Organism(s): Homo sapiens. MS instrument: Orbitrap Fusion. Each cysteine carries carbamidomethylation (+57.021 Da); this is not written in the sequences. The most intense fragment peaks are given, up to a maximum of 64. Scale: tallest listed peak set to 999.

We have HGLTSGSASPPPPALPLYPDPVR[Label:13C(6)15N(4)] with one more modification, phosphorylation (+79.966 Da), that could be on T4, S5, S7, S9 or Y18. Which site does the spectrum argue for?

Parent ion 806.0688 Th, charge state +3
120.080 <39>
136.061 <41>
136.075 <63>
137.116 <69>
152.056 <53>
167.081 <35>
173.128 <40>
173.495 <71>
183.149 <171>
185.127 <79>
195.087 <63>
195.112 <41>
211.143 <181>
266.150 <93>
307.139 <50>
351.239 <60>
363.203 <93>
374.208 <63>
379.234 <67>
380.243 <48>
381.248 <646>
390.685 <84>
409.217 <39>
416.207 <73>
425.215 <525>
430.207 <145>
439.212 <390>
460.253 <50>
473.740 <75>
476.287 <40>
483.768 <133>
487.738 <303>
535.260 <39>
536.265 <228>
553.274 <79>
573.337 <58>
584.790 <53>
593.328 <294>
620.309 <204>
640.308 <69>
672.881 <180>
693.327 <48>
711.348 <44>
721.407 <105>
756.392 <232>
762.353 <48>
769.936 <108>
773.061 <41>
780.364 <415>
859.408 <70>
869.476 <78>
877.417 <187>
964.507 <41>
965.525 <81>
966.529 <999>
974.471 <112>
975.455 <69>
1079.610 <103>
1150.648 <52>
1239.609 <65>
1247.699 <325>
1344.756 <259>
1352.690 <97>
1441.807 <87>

The modification is placed on S9, which gives HGLTSGSAS[Phospho]PPPPALPLYPDPVR[Label:13C(6)15N(4)]. Putting the modification on S9 matches b7 at 640.308 and b8 at 711.348; putting it on S7 does not. Judged by b6 at 553.274, b7 at 640.308 and b8 at 711.348, the fit is to S9 and not to S5. There is a fit between b6 at 553.274, b7 at 640.308 and b8 at 711.348 and S9, and none between b6 at 553.274, b7 at 640.308 and b8 at 711.348 and T4.

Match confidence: high, 98%
Annotation:
y1: 185.127
y3: 381.248
y5: 593.328
y6: 756.392
y7: 869.476
y8: 966.529
y8^2: 483.768
y9: 1079.610
y10: 1150.648
y11: 1247.699
y12: 1344.756
y12^2: 672.881
y13: 1441.807
y13^2: 721.407
y14^2: 769.936
b2: 195.087
b4: 409.217
b6: 553.274
b7: 640.308
b8: 711.348
b6-H2O: 535.260
b8-H2O: 693.327
b9-H3PO4: 780.364
b9-H3PO4^2: 390.685
b10-H3PO4: 877.417
b10-H3PO4^2: 439.212
b11-H3PO4: 974.471
b11-H3PO4^2: 487.738
b12-H3PO4^2: 536.265
b13-H3PO4^2: 584.790
b14-H3PO4: 1239.609
b14-H3PO4^2: 620.309
b15-H3PO4: 1352.690
internal LP-CO: 183.149
internal PP: 195.112
internal LP: 211.143
internal PPA: 266.150
internal PPPA: 363.203
internal PLY: 374.208
internal PPAL: 379.234
internal PPPPA: 460.253
internal PPPAL: 476.287
internal PPPPAL: 573.337
immonium Y: 136.075